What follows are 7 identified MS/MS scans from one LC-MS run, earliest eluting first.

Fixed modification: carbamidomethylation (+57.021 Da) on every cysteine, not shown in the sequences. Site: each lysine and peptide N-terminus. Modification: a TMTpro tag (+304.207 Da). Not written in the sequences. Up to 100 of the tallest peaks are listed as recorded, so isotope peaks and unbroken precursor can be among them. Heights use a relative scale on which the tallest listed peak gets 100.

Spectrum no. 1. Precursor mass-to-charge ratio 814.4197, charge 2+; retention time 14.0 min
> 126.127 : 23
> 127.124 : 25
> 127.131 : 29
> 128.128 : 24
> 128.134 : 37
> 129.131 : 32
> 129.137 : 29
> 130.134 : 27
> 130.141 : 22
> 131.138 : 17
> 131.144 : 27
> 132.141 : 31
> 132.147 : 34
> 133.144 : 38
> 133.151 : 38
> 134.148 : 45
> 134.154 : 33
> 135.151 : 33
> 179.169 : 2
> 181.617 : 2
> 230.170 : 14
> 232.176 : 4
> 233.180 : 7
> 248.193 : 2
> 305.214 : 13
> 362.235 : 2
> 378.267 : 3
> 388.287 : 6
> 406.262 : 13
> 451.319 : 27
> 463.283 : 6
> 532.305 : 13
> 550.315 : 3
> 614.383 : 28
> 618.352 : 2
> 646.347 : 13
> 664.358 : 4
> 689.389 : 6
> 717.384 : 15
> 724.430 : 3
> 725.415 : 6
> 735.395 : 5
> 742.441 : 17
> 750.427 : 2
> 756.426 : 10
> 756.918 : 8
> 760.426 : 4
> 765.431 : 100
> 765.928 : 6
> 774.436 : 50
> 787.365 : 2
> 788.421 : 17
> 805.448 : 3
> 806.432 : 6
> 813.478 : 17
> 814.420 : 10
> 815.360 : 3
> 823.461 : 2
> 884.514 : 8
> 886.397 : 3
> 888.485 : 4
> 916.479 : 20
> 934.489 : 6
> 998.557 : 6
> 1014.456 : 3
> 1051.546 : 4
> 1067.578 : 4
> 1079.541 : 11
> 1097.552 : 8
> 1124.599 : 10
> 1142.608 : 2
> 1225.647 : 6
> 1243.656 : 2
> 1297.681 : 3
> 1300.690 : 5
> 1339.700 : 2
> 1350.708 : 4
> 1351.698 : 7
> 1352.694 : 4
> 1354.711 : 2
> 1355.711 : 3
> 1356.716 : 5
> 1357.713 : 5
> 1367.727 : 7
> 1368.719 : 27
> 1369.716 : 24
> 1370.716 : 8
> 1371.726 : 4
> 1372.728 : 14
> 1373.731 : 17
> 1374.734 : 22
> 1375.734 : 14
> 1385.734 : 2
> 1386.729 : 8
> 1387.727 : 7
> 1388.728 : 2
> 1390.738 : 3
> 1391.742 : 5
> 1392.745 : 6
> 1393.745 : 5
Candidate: TGS(ph)NAAQYK, probability 0.99
Modified residues: phosphorylation on S3; Theoretical neutral mass: 1626.8264 Da
Peak annotations:
  126.127 reporter
  127.124 reporter
  127.131 reporter
  128.128 reporter
  128.134 reporter
  129.131 reporter
  129.137 reporter
  130.134 reporter
  130.141 reporter
  131.138 reporter
  131.144 reporter
  132.141 reporter
  132.147 reporter
  133.144 reporter
  133.151 reporter
  134.148 reporter
  134.154 reporter
  135.151 reporter
  305.214 intact tag
  378.267 a(1)
  406.262 b(1)
  451.319 y(1)
  463.283 b(2)
  532.305 b(3)-H3PO4
  614.383 y(2)
  646.347 b(4)-H3PO4
  717.384 b(5)-H3PO4
  724.430 y(3)-H2O
  725.415 y(3)-NH3
  742.441 y(3)
  765.431 prec-H3PO4²⁺
  765.928 prec-H3PO4²⁺ isotope
  788.421 b(6)-H3PO4
  814.420 prec²⁺
  884.514 y(5)
  886.397 b(6)
  916.479 b(7)-H3PO4
  998.557 y(6)
  1014.456 b(7)
  1067.578 y(7)-H3PO4
  1079.541 b(8)-H3PO4
  1124.599 y(8)-H3PO4

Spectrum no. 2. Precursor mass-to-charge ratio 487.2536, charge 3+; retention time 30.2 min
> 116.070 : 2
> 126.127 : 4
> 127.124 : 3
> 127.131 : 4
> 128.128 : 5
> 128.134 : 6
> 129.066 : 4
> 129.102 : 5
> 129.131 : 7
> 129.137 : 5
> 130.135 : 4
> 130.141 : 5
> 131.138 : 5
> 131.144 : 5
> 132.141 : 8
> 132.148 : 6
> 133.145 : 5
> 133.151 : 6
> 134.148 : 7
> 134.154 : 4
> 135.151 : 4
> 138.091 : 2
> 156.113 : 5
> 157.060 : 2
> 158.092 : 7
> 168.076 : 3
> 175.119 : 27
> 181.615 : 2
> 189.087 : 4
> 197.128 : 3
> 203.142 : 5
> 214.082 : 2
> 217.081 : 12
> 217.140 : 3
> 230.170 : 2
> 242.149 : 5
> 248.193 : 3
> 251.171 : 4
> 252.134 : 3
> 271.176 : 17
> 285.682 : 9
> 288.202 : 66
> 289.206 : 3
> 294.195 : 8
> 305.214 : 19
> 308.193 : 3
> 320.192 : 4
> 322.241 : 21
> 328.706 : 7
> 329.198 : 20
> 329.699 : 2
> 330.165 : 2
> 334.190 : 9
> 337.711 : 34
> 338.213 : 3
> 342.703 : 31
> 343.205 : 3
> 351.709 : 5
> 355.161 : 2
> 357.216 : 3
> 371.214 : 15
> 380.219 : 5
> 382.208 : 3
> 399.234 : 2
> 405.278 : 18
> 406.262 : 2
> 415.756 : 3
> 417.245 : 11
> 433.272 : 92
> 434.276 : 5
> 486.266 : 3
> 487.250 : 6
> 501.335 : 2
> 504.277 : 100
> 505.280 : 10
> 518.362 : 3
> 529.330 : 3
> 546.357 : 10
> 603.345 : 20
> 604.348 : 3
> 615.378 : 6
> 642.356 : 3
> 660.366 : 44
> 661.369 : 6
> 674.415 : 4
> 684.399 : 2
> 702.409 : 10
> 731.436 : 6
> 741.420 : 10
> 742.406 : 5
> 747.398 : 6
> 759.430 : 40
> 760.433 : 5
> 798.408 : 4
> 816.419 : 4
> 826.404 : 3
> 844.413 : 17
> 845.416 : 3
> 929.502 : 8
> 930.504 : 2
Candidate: QLS(ph)SGVSEIR, probability 0.99
Modified residues: phosphorylation on S3; Theoretical neutral mass: 1458.7404 Da
Peak annotations:
  126.127 reporter
  127.124 reporter
  127.131 reporter
  128.128 reporter
  128.134 reporter
  129.131 reporter
  129.137 reporter
  130.135 reporter
  130.141 reporter
  131.138 reporter
  131.144 reporter
  132.141 reporter
  132.148 reporter
  133.145 reporter
  133.151 reporter
  134.148 reporter
  134.154 reporter
  135.151 reporter
  158.092 y(1)-NH3
  175.119 y(1)
  189.087 int SE-CO
  217.081 int SE
  271.176 y(2)-NH3
  288.202 y(2)
  289.206 y(2) isotope
  305.214 intact tag
  330.165 int SEI
  399.234 y(3)-H2O
  405.278 a(1)
  417.245 y(3)
  433.272 b(1)
  434.276 b(1) isotope
  486.266 y(4)-H2O
  487.250 prec³⁺
  504.277 y(4)
  505.280 y(4) isotope
  518.362 a(2)
  529.330 b(2)-NH3
  546.357 b(2)
  603.345 y(5)
  604.348 y(5) isotope
  615.378 b(3)-H3PO4
  642.356 y(6)-H2O
  660.366 y(6)
  661.369 y(6) isotope
  702.409 b(4)-H3PO4
  747.398 y(7)
  759.430 b(5)-H3PO4
  760.433 b(5)-H3PO4 isotope
  816.419 y(8)-H3PO4
  929.502 y(9)-H3PO4
  930.504 y(9)-H3PO4 isotope

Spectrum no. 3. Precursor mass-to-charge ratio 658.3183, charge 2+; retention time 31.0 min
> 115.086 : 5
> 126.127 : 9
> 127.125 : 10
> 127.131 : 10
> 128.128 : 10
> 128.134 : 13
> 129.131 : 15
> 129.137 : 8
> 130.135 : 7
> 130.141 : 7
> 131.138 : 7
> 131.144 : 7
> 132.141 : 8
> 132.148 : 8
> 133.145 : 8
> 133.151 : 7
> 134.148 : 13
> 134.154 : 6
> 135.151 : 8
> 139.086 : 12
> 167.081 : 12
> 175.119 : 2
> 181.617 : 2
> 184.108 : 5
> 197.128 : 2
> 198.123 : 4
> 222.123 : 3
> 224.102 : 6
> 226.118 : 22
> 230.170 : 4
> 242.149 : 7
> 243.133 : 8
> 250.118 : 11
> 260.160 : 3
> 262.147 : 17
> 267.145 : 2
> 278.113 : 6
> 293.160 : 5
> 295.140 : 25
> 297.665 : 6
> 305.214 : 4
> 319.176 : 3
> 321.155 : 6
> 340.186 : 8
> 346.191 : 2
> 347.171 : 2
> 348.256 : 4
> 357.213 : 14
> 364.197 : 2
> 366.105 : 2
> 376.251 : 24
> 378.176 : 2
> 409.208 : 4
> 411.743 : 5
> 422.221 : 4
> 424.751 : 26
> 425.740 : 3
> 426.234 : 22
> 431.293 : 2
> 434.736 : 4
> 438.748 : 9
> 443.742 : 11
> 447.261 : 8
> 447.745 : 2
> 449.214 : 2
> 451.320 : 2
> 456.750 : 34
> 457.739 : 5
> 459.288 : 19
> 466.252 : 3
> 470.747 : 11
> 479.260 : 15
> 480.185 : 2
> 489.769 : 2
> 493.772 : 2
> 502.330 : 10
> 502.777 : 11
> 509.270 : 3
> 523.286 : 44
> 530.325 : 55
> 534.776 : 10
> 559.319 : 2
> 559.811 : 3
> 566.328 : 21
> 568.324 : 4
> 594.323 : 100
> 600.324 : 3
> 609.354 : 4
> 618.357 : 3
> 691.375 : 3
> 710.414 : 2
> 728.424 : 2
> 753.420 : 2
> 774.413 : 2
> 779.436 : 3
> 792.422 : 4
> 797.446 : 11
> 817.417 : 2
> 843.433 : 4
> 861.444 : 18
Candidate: AM(ox)APTS(ph)PQI, probability 0.99
Modified residues: oxidation on M2 and phosphorylation on S6; Theoretical neutral mass: 1314.6215 Da
Peak annotations:
  126.127 reporter
  127.125 reporter
  127.131 reporter
  128.128 reporter
  128.134 reporter
  129.131 reporter
  129.137 reporter
  130.135 reporter
  130.141 reporter
  131.138 reporter
  131.144 reporter
  132.141 reporter
  132.148 reporter
  133.145 reporter
  133.151 reporter
  134.148 reporter
  134.154 reporter
  135.151 reporter
  242.149 y(2)-H2O
  243.133 y(2)-NH3
  260.160 y(2)
  305.214 intact tag
  340.186 y(3)-NH3
  348.256 a(1)
  357.213 y(3)
  366.105 int PTS(ph)
  376.251 b(1)
  426.234 y(4)-H3PO4
  459.288 b(2)-CH4SO
  523.286 b(2)
  530.325 b(3)-CH4SO
  566.328 a(3)
  594.323 b(3)
  691.375 b(4)
  728.424 b(5)-CH4SO
  774.413 b(5)-H2O
  792.422 b(5)
  861.444 b(6)-H3PO4

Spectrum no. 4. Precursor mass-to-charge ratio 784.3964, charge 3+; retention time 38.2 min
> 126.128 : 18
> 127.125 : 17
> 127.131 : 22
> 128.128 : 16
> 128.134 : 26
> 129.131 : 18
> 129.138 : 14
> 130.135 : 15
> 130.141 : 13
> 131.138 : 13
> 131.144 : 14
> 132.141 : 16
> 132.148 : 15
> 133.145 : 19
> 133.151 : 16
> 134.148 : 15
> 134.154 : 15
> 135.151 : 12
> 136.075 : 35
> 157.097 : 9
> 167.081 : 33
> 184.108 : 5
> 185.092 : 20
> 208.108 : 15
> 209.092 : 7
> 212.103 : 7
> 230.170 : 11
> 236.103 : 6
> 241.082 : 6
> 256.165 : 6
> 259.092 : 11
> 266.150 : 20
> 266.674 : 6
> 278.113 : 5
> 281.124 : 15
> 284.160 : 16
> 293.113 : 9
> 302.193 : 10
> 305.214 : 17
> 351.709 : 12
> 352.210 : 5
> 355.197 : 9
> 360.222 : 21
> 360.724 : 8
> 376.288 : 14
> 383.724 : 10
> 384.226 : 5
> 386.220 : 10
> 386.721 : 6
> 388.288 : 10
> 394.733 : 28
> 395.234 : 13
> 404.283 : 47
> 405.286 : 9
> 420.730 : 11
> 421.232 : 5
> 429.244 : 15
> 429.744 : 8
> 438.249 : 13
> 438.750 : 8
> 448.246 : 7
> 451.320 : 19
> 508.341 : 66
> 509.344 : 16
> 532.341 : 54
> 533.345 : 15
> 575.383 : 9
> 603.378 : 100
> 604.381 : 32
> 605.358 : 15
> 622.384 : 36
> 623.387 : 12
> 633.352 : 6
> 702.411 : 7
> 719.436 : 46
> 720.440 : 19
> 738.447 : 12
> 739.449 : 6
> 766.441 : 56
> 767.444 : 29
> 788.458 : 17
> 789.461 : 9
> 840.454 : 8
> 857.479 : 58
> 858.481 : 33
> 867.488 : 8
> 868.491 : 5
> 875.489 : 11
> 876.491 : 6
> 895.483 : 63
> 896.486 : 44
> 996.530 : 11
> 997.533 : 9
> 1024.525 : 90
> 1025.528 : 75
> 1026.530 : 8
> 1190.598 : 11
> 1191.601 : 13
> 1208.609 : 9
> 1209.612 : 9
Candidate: VQAYEEPSVASS(ph)PNGK, probability 0.98
Modified residues: phosphorylation on S12; Theoretical neutral mass: 2350.1703 Da
Peak annotations:
  126.128 reporter
  127.125 reporter
  127.131 reporter
  128.128 reporter
  128.134 reporter
  129.131 reporter
  129.138 reporter
  130.135 reporter
  130.141 reporter
  131.138 reporter
  131.144 reporter
  132.141 reporter
  132.148 reporter
  133.145 reporter
  133.151 reporter
  134.148 reporter
  134.154 reporter
  135.151 reporter
  136.075 imm(Y)
  157.097 int PS-CO
  167.081 int PS-H2O
  184.108 int PN-CO
  185.092 int PS
  212.103 int PN
  241.082 int EE-H2O
  259.092 int EE
  266.150 int PSV-H2O
  284.160 int PSV
  293.113 int YE
  305.214 intact tag
  351.709 y(4)-NH3²⁺
  352.210 y(4)-NH3²⁺ isotope
  355.197 int PSVA
  360.222 y(4)²⁺
  360.724 y(4)²⁺ isotope
  376.288 a(1)
  394.733 y(5)-H3PO4²⁺
  395.234 y(5)-H3PO4²⁺ isotope
  404.283 b(1)
  405.286 b(1) isotope
  438.249 y(6)-H3PO4²⁺
  438.750 y(6)-H3PO4²⁺ isotope
  451.320 y(1)
  508.341 y(2)
  509.344 y(2) isotope
  532.341 b(2)
  533.345 b(2) isotope
  575.383 a(3)
  603.378 b(3)
  604.381 b(3) isotope
  605.358 y(3)-NH3
  622.384 y(3)
  623.387 y(3) isotope
  702.411 y(4)-NH3
  719.436 y(4)
  720.440 y(4) isotope
  738.447 a(4)
  739.449 a(4) isotope
  766.441 b(4)
  767.444 b(4) isotope
  788.458 y(5)-H3PO4
  789.461 y(5)-H3PO4 isotope
  867.488 a(5)
  868.491 a(5) isotope
  875.489 y(6)-H3PO4
  876.491 y(6)-H3PO4 isotope
  895.483 b(5)
  896.486 b(5) isotope
  996.530 a(6)
  997.533 a(6) isotope
  1024.525 b(6)
  1025.528 b(6) isotope
  1026.530 b(6) 2nd isotope
  1190.598 b(8)-H2O
  1191.601 b(8)-H2O isotope
  1208.609 b(8)
  1209.612 b(8) isotope

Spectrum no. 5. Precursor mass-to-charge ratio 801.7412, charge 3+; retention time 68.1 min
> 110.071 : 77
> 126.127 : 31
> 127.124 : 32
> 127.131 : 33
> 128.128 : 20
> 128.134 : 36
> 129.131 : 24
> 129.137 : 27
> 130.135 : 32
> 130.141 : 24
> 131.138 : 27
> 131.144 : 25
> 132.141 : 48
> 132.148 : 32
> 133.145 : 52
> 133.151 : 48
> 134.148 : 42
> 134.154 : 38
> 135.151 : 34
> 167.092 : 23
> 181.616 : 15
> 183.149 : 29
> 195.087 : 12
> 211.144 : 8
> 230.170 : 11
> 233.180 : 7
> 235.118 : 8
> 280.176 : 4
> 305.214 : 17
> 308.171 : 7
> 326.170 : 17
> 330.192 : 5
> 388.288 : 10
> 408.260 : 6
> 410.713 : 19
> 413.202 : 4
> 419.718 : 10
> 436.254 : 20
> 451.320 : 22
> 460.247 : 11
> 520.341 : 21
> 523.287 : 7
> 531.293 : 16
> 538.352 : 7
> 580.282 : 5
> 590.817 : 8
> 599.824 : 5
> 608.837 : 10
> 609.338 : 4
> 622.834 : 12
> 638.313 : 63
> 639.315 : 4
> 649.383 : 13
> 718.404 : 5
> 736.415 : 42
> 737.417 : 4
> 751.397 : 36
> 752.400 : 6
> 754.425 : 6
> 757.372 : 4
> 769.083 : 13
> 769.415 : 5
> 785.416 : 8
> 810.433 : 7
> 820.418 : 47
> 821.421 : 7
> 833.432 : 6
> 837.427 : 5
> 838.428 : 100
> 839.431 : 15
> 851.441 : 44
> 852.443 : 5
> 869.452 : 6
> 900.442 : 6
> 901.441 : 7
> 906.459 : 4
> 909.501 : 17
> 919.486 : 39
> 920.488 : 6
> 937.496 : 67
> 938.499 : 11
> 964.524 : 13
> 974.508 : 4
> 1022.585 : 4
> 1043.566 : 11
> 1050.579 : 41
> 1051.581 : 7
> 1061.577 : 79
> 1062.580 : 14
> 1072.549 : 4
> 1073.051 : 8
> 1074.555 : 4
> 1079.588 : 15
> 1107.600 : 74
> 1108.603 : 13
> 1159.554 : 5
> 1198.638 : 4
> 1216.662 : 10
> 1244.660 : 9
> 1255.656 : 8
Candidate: MSDLSVIGHPIDSES(ph)K, probability 0.95
Modified residues: phosphorylation on S15; Theoretical neutral mass: 2402.2050 Da
Peak annotations:
  110.071 imm(H)
  126.127 reporter
  127.124 reporter
  127.131 reporter
  128.128 reporter
  128.134 reporter
  129.131 reporter
  129.137 reporter
  130.135 reporter
  130.141 reporter
  131.138 reporter
  131.144 reporter
  132.141 reporter
  132.148 reporter
  133.145 reporter
  133.151 reporter
  134.148 reporter
  134.154 reporter
  135.151 reporter
  167.092 int GH-CO
  183.149 int PI-CO
  195.087 int GH
  211.144 int PI
  235.118 int HP
  305.214 intact tag
  308.171 int IGH
  326.170 int PID
  408.260 a(1)
  413.202 int PIDS
  436.254 b(1)
  451.320 y(1)
  520.341 y(2)-H3PO4
  523.287 b(2)
  531.293 y(7)-H3PO4²⁺
  580.282 y(7)²⁺
  599.824 y(8)-H3PO4²⁺
  622.834 b(9)²⁺
  638.313 b(3)
  639.315 b(3) isotope
  649.383 y(3)-H3PO4
  736.415 y(4)-H3PO4
  737.417 y(4)-H3PO4 isotope
  751.397 b(4)
  752.400 b(4) isotope
  769.083 prec-H3PO4³⁺
  769.415 prec-H3PO4³⁺ isotope
  785.416 b(12)²⁺
  810.433 a(5)
  820.418 b(5)-H2O
  821.421 b(5)-H2O isotope
  838.428 b(5)
  839.431 b(5) isotope
  851.441 y(5)-H3PO4
  852.443 y(5)-H3PO4 isotope
  909.501 a(6)
  919.486 b(6)-H2O
  920.488 b(6)-H2O isotope
  937.496 b(6)
  938.499 b(6) isotope
  964.524 y(6)-H3PO4
  1022.585 a(7)
  1050.579 b(7)
  1051.581 b(7) isotope
  1061.577 y(7)-H3PO4
  1062.580 y(7)-H3PO4 isotope
  1107.600 b(8)
  1108.603 b(8) isotope
  1159.554 y(7)
  1198.638 y(8)-H3PO4
  1216.662 a(9)
  1244.660 b(9)
  1255.656 y(9)-H3PO4

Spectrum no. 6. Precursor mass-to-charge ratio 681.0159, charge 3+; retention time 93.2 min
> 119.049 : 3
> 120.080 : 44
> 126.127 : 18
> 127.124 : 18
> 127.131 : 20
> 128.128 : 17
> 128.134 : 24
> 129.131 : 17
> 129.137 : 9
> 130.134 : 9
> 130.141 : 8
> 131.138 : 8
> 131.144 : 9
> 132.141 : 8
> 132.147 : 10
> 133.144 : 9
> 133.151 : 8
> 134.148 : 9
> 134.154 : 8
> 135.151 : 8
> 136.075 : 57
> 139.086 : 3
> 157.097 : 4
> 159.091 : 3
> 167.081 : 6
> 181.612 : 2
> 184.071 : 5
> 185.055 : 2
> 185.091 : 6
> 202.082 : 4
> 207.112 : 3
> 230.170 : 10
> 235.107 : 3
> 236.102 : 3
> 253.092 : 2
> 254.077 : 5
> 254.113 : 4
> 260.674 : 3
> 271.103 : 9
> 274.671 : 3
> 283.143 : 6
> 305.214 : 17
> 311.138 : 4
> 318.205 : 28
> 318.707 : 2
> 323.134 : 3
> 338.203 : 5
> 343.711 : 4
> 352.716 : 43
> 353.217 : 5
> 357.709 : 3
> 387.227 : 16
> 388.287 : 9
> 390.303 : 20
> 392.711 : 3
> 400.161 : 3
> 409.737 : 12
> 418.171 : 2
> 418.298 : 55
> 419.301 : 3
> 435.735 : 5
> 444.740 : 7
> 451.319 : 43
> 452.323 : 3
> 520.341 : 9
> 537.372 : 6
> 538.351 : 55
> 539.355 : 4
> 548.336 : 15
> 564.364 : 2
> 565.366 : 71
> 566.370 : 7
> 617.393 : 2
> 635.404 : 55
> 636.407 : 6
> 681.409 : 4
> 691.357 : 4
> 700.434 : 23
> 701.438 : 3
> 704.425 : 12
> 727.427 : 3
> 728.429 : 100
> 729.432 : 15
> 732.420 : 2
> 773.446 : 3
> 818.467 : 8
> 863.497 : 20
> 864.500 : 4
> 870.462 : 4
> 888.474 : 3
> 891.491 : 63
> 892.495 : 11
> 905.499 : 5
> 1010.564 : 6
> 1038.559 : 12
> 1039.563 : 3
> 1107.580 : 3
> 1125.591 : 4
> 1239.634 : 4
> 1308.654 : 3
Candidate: IFYYFSNS(ph)PSK, probability 0.99
Modified residues: phosphorylation on S8; Theoretical neutral mass: 2040.0255 Da
Peak annotations:
  120.080 imm(F)
  126.127 reporter
  127.124 reporter
  127.131 reporter
  128.128 reporter
  128.134 reporter
  129.131 reporter
  129.137 reporter
  130.134 reporter
  130.141 reporter
  131.138 reporter
  131.144 reporter
  132.141 reporter
  132.147 reporter
  133.144 reporter
  133.151 reporter
  134.148 reporter
  134.154 reporter
  135.151 reporter
  136.075 imm(Y)
  157.097 int PS-CO
  167.081 int PS-H2O
  184.071 int SN-H2O
  185.091 int PS
  202.082 int SN
  207.112 int FS-CO
  235.107 int FS
  260.674 y(2)-H2O²⁺
  283.143 int FY-CO
  305.214 intact tag
  311.138 int FY
  318.205 y(3)²⁺
  318.707 y(3)²⁺ isotope
  352.716 y(4)-H3PO4²⁺
  353.217 y(4)-H3PO4²⁺ isotope
  390.303 a(1)
  409.737 y(5)-H3PO4²⁺
  418.298 b(1)
  419.301 b(1) isotope
  451.319 y(1)
  452.323 y(1) isotope
  520.341 y(2)-H2O
  537.372 a(2)
  538.351 y(2)
  539.355 y(2) isotope
  565.366 b(2)
  566.370 b(2) isotope
  617.393 y(3)-H2O
  635.404 y(3)
  636.407 y(3) isotope
  700.434 a(3)
  701.438 a(3) isotope
  704.425 y(4)-H3PO4
  728.429 b(3)
  729.432 b(3) isotope
  818.467 y(5)-H3PO4
  863.497 a(4)
  864.500 a(4) isotope
  891.491 b(4)
  892.495 b(4) isotope
  905.499 y(6)-H3PO4
  1010.564 a(5)
  1038.559 b(5)
  1039.563 b(5) isotope
  1107.580 b(6)-H2O
  1125.591 b(6)
  1239.634 b(7)
  1308.654 b(8)-H3PO4

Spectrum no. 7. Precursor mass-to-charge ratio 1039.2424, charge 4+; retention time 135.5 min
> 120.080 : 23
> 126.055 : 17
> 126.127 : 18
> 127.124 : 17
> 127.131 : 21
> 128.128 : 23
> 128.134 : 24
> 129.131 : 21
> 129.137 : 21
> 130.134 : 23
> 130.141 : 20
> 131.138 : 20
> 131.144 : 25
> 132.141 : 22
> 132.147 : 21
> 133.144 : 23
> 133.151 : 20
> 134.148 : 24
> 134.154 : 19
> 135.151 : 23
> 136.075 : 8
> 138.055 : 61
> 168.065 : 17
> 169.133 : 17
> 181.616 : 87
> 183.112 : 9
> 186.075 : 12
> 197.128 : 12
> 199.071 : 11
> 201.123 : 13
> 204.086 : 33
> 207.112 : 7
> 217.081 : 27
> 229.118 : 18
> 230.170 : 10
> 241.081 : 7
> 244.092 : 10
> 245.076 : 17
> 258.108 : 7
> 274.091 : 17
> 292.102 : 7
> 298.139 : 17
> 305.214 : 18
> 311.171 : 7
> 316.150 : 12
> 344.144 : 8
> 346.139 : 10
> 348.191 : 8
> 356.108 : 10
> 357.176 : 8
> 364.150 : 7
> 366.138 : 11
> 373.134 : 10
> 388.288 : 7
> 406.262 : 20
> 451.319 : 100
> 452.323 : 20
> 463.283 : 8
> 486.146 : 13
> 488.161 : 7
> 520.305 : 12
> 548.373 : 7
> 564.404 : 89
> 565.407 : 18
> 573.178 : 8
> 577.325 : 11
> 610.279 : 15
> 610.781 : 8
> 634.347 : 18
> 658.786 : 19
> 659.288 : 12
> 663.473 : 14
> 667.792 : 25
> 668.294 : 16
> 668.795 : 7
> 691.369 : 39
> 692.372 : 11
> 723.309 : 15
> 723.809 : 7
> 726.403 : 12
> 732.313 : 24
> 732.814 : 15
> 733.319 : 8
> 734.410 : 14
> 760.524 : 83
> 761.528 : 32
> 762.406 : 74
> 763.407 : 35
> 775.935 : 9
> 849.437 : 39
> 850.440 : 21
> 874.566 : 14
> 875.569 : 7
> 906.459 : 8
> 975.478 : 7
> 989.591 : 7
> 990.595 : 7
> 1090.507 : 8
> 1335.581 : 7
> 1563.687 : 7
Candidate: TGGGGGASGS(ph)DEDEVSEVESFILDQEDLDNPVLK, probability 0.99
Modified residues: phosphorylation on S10; Theoretical neutral mass: 4152.9397 Da
Peak annotations:
  120.080 imm(F)
  126.127 reporter
  127.124 reporter
  127.131 reporter
  128.128 reporter
  128.134 reporter
  129.131 reporter
  129.137 reporter
  130.134 reporter
  130.141 reporter
  131.138 reporter
  131.144 reporter
  132.141 reporter
  132.147 reporter
  133.144 reporter
  133.151 reporter
  134.148 reporter
  134.154 reporter
  135.151 reporter
  169.133 int PV-CO
  197.128 int PV
  199.071 int SE-H2O
  201.123 int EV-CO
  217.081 int SE
  229.118 int EV
  244.092 int DQ
  245.076 int DE
  258.108 int QE
  298.139 int EVS-H2O
  305.214 intact tag
  311.171 int NPV
  316.150 int EVS
  344.144 int DEV
  346.139 int ESF-H2O
  348.191 int SFI
  357.176 int LDQ
  364.150 int ESF
  373.134 int DQE
  406.262 b(1)
  451.319 y(1)
  452.323 y(1) isotope
  463.283 b(2)
  488.161 int DQED
  520.305 b(3)
  564.404 y(2)
  565.407 y(2) isotope
  577.325 b(4)
  634.347 b(5)
  663.473 y(3)
  691.369 b(6)
  692.372 b(6) isotope
  734.410 a(7)
  760.524 y(4)
  761.528 y(4) isotope
  762.406 b(7)
  763.407 b(7) isotope
  849.437 b(8)
  850.440 b(8) isotope
  874.566 y(5)
  875.569 y(5) isotope
  906.459 b(9)
  975.478 b(10)-H3PO4
  989.591 y(6)
  990.595 y(6) isotope
  1090.507 b(11)-H3PO4

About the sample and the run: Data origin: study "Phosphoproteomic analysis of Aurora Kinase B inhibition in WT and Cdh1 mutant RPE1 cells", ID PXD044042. The sample derives from Homo sapiens. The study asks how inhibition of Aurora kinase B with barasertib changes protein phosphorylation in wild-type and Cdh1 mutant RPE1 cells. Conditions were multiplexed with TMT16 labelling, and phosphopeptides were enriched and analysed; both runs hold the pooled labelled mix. Urea lysis, reduction/alkylation, LysC/trypsin digestion, TMT16 labelling, pooling, Fe-NTA phosphopeptide enrichment, StageTip desalting; hrMS2 on Orbitrap Eclipse (flow-through fractionated by basic reverse phase for RTS-SPS-MS3). Protease: trypsin. Instrument used: Orbitrap Eclipse. Fragmentation used: HCD.